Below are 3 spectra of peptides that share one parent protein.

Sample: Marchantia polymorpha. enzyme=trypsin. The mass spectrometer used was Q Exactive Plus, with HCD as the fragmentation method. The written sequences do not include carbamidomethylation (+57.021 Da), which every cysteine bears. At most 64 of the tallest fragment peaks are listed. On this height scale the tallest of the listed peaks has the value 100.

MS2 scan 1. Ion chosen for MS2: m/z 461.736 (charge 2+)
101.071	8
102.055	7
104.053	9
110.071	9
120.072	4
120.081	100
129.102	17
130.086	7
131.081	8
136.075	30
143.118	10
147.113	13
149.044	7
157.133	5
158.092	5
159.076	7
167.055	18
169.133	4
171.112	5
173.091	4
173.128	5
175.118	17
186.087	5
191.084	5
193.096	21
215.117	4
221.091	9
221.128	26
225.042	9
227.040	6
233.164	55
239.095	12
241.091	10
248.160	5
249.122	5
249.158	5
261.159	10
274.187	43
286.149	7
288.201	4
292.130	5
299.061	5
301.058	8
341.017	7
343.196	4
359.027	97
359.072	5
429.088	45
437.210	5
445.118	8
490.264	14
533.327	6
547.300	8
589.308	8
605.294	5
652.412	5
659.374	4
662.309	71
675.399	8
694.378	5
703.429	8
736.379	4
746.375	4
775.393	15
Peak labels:
* 175.118 = y1+ +R
* 274.187 = y2+ +V
* 490.264 = y4+ +TD
* 662.309 = y6+ +GD
* 775.393 = y7+ +L
* 261.159 = b2+ +FL
* 158.092 = y1-NH3+
* 233.164 = a2+
* 120.081 = imm. F
Proposed peptides:
1. FLGDTDVR [near certain]

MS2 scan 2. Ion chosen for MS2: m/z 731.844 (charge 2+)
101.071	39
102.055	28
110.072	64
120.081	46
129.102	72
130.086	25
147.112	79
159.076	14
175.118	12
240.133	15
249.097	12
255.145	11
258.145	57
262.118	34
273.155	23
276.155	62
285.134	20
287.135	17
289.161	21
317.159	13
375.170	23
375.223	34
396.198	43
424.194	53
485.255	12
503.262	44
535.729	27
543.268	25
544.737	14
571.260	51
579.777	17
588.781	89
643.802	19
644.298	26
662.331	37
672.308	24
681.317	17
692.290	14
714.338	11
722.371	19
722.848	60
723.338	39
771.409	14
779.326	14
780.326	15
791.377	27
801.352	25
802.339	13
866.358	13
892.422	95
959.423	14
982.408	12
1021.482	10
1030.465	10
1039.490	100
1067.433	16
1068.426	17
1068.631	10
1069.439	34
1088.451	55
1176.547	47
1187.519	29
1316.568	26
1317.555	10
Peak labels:
* 147.112 = y1+ +K
* 276.155 = y2+ +E
* 375.223 = y3+ +V
* 662.331 = y6+ +GTE
* 791.377 = y7+ +E
* 396.198 = y7++
* 892.422 = y8+ +T
* 1039.490 = y9+ +F
* 1176.547 = y10+ +H
* 588.781 = y10++
* 681.317 = y12++ +GQ
* 159.076 = b2+ +TG
* 287.135 = b3+ +Q
* 424.194 = b4+ +H
* 571.260 = b5+ +F
* 672.308 = b6+ +T
* 801.352 = b7+ +E
* 959.423 = b9+ +GT
* 1088.451 = b10+ +E
* 544.737 = b10++
* 1187.519 = b11+ +V
* 1316.568 = b12+ +E
* 129.102 = y1-H2O+
* 130.086 = y1-NH3+
* 258.145 = y2-H2O+
* 1021.482 = y9-H2O+
* 579.777 = y10-H2O++
* 643.802 = y11-H2O++
* 644.298 = y11-NH3++
* 535.729 = b10-H2O++
* 543.268 = a5+
* 722.848 = precursor-H2O++
* 723.338 = precursor-NH3++
* 285.134 = internal-HF
* 101.071 = imm. Q
* 102.055 = imm. E
* 110.072 = imm. H
* 120.081 = imm. F
Proposed peptides:
1. TGQHFTEGTEVEK [near certain]

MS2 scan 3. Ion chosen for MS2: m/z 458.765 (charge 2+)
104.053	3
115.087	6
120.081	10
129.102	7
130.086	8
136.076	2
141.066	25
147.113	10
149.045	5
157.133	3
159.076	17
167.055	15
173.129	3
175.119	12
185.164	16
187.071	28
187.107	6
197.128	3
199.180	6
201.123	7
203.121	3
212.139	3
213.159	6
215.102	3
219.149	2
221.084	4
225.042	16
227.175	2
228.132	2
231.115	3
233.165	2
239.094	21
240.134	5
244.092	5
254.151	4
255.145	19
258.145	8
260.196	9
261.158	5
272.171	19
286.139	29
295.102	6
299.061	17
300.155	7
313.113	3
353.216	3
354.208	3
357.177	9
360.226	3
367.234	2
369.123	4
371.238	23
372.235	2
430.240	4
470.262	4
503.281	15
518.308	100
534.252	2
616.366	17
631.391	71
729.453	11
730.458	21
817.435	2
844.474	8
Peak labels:
* 175.119 = y1+ +R
* 272.171 = y2+ +P
* 371.238 = y3+ +V
* 518.308 = y4+ +F
* 631.391 = y5+ +L
* 730.458 = y6+ +V
* 187.071 = b2+ +AD
* 286.139 = b3+ +V
* 255.145 = y2-NH3+
* 159.076 = a2+
* 258.145 = a3+
* 185.164 = internal-VL-CO
* 187.107 = internal-DV-CO
* 197.128 = internal-VP
* 213.159 = internal-VL
* 215.102 = internal-DV
* 233.165 = internal-LF-CO
* 261.158 = internal-LF
* 360.226 = internal-VLF
* 120.081 = imm. F
Proposed peptides:
1. ADVLFVPR [near certain]

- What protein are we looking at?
  Nucleoporin autopeptidase (AXG93_2490s1180, A0A176W5L6).